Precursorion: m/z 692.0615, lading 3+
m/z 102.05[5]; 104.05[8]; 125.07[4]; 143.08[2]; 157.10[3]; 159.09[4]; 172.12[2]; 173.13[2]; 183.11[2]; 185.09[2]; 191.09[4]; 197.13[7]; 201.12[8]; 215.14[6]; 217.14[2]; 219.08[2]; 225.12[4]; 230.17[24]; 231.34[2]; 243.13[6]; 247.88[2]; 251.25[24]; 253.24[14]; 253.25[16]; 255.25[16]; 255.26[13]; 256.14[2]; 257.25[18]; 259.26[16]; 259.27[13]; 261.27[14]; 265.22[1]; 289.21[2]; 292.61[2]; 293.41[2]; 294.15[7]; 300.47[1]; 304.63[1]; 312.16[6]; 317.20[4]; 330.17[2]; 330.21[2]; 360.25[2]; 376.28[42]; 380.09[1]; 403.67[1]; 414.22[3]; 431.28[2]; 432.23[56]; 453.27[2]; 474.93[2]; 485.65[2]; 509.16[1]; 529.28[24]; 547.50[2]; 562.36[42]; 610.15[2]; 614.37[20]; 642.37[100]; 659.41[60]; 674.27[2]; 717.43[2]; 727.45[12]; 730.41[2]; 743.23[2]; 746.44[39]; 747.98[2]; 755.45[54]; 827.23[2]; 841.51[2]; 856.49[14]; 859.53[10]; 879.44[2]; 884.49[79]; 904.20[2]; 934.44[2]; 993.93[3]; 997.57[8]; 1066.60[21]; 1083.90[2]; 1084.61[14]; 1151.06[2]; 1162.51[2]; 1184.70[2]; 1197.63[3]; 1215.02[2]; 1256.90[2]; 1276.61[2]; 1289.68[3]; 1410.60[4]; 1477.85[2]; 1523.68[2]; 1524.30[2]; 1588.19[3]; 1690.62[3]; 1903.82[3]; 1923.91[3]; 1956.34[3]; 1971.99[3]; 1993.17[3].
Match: (+229.16)-SDPLLEISMISPWK(+229.16)
Conf.: firm
PTMs: a TMT 6/10/11-plex tag on the N-terminus and a TMT 6/10/11-plex tag on K14 | Chemical formula: C90[13C]8H158N18[15N]2O26S | Monoisotopic mass: 2073.1586 Da | Explained intensity: 72% | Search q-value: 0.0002 | Precursor neutral mass: 2073.163 Da
Marked peaks: 376.28 y1, 562.36 y2, 659.41 y3, 330.21 y3 2+, 746.44 y4, 859.53 y5, 317.20 b1, 432.23 b2, 529.28 b3, 642.37 b4, 755.45 b5, 884.49 b6, 997.57 b7, 1084.61 b8, 841.51 y5-H2O, 414.22 b2-H2O, 1066.60 b8-H2O, 1197.63 b9-H2O, 289.21 a1, 614.37 a4, 727.45 a5, 856.49 a6, 157.10 int SP-CO, 173.13 int IS-CO, 183.11 int IS-H2O, 185.09 int SP, 191.09 int SM-CO, 201.12 int IS, 215.14 int LE-CO, 219.08 int SM, 225.12 int LE-H2O, 243.13 int LE, 312.16 int EIS-H2O, 330.17 int EIS, 453.27 int PLLE, 102.05 imm(E), 104.05 imm(M), 159.09 imm(W), 230.17 cleaved tag

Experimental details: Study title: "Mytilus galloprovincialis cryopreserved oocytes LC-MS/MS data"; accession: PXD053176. The sample was obtained from Mytilus galloprovincialis. Conditions of this sample: material: oocytes; multiplexed conditions: seawater control, DMSO 1.5 M, ethylene glycol 1.5 M, each cryoprotectant with flash freezing or monitored slow freezing; fraction: 6. Protease used: trypsin. These spectra were measured on LTQ Orbitrap Elite.